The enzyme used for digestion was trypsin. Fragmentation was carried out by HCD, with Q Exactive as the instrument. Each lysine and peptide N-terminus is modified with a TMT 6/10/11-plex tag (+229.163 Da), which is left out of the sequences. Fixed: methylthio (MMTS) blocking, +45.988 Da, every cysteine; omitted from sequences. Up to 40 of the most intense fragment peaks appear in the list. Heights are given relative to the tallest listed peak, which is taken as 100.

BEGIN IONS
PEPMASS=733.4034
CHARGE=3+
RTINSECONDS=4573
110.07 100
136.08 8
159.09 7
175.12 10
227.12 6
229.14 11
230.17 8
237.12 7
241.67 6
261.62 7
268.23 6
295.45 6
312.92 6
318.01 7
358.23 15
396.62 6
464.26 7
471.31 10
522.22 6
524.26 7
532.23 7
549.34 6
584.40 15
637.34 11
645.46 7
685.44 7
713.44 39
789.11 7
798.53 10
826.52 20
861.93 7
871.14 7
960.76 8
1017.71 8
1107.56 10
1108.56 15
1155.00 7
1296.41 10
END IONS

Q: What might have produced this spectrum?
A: QLLELHQGQGLDIYWR
ID confidence: 0.99

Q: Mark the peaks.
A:
y1	175.12
y3	524.26
y4	637.34
y9	1107.56
b1	358.23
b2	471.31
b3	584.40
b4	713.44
b5	826.52
a5	798.53
imm(H)	110.07
imm(Y)	136.08
imm(W)	159.09
cleaved tag	230.17

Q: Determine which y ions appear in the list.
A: y1, y3, y4 and y9.

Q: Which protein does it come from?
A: Geranylgeranyl pyrophosphate synthase (GGPS1, A0A5F9DRL8), residues 133 to 148.

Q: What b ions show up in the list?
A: b1, b2, b3, b4 and b5.